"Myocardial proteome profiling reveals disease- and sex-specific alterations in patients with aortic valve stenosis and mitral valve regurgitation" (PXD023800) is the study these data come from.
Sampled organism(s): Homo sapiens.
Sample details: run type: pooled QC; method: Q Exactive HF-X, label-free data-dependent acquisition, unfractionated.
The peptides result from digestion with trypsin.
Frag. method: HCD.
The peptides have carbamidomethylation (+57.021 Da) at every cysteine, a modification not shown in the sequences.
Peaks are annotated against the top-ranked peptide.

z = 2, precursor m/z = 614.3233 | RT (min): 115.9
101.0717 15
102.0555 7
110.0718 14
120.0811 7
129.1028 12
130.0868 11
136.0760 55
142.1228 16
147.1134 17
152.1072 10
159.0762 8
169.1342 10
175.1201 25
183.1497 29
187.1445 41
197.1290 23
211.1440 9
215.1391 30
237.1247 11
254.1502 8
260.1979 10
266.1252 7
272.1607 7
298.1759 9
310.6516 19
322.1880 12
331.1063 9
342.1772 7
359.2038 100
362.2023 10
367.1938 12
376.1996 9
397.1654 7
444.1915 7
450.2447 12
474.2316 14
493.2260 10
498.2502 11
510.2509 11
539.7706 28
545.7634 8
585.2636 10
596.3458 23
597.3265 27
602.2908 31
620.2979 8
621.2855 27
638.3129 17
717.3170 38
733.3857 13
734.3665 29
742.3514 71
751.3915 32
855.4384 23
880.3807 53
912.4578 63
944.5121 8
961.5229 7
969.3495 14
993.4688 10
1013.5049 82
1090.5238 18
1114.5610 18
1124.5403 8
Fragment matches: 101.0717 [immonium Q], 102.0555 [immonium E], 120.0811 [immonium F], 136.0760 [immonium Y], 175.1201 [y1], 187.1445 [a2], 197.1290 [b2-H2O], 215.1391 [b2], 254.1502 [internal-TGL-H2O], 272.1607 [internal-TGL], 298.1759 [b3-H2O], 322.1880 [y2], 450.2447 [y3], 498.2502 [y8-H2O++], 597.3265 [b6-H2O], 742.3514 [y5], 855.4384 [y6], 912.4578 [y7], 1013.5049 [y8], 1114.5610 [y9]
Candidate sequences:
1. LTTGLEYQFR, 99%
PTMs: none | Molecular formula: C56H86N14O17 | Mass error: +2.0 ppm | Intensity explained: 42% | Organism: Homo sapiens
Probable second peptide in the scan: QLMHQLPIYDQDPSR [z=3] - 359.2038 [y3], 474.2316 [y4], 510.2509 [b4], 602.2908 [y5], 638.3129 [b5], 717.3170 [y6], 751.3915 [b6], 880.3807 [y7], 961.5229 [b8], 993.4688 [y8], 1090.5238 [y9]